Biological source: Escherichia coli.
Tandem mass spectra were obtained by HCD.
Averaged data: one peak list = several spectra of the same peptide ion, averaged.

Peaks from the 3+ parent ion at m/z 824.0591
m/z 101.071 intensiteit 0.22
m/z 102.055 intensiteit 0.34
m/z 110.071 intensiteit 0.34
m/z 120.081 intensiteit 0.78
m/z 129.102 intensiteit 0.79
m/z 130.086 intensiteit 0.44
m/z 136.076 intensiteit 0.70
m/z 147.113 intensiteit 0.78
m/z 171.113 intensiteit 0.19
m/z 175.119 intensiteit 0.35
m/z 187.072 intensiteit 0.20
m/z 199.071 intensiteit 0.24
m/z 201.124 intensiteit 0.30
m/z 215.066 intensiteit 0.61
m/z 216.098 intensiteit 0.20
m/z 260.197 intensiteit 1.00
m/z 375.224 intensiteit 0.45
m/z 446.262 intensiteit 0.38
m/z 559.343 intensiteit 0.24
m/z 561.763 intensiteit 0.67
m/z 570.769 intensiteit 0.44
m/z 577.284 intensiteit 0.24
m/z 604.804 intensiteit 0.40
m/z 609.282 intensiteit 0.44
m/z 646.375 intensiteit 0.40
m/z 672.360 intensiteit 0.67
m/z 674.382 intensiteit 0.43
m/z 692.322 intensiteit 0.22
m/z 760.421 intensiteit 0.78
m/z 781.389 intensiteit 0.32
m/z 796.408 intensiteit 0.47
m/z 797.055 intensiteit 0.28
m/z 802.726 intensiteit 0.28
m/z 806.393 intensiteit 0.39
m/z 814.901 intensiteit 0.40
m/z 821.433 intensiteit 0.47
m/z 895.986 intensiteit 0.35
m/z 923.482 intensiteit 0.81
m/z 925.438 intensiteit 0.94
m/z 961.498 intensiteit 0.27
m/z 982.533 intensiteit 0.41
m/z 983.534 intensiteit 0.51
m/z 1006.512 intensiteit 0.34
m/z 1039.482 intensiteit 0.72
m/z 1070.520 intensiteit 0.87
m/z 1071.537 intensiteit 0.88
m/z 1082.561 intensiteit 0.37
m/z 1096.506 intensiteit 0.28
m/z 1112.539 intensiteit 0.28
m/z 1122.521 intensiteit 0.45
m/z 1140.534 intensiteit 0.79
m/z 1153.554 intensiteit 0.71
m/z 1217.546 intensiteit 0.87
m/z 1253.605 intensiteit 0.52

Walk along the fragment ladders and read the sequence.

Precursor neutral mass is 2469.155 Da (m/z 824.0591, charge state 3+).

Here is the y series, read from the C-terminus and starting from water plus a proton (19.018):
y1 147.113: +128.095 = K
y2 260.197: +113.084 = L/I
y3 375.224: +115.027 = D
y4 446.262: +71.038 = A
y5 559.343: +113.081 = L/I
y6 646.375: +87.032 = S
y7 760.421: +114.046 = N
y8 923.482: +163.061 = Y
y9 1070.520: +147.038 = M(+15.99)
y10 1217.546: +147.026 = M(+15.99)
Gap from the last y ion to MH+: 1252.62 = an open gap

b series, N-terminal end first, starting from the mass of a proton (1.007):
b(n) 796.408: +795.401 = an open gap
b(n) 925.438: +129.030 = E
b(n) 1039.482: +114.044 = N
b(n) 1140.534: +101.052 = T
b(n) 1253.605: +113.071 = L/I

Partial sequence: [gap 795.401]ENTLM(+15.99)M(+15.99)YNSLADLK. Any L could be I.

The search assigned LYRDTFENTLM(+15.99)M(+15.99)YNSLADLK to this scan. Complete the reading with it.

LYRDTF weighs 795.392, for the gap of 795.401.
The whole peptide comes to 2469.156 Da, against 2469.155 measured.

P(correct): 99%
Marked peaks:
102.055	imm(E)
120.081	imm(F)
129.102	y1-H2O
130.086	y1-NH3
136.076	imm(Y)
147.113	y1
187.072	int AD
201.124	int SL
216.098	int NT
260.197	y2
375.224	y3
446.262	y4
559.343	y5
561.763	b9-H2O²⁺
570.769	b9²⁺
577.284	y10-CH4SO²⁺
609.282	y10²⁺
646.375	y6
692.322	b11-NH3²⁺
760.421	y7
796.408	b6
802.726	prec-CH4SO³⁺
923.482	y8
925.438	b7
1006.512	y9-CH4SO
1039.482	b8
1070.520	y9
1071.537	y9 M+1
1112.539	a9
1122.521	b9-H2O
1140.534	b9
1153.554	y10-CH4SO
1217.546	y10
1253.605	b10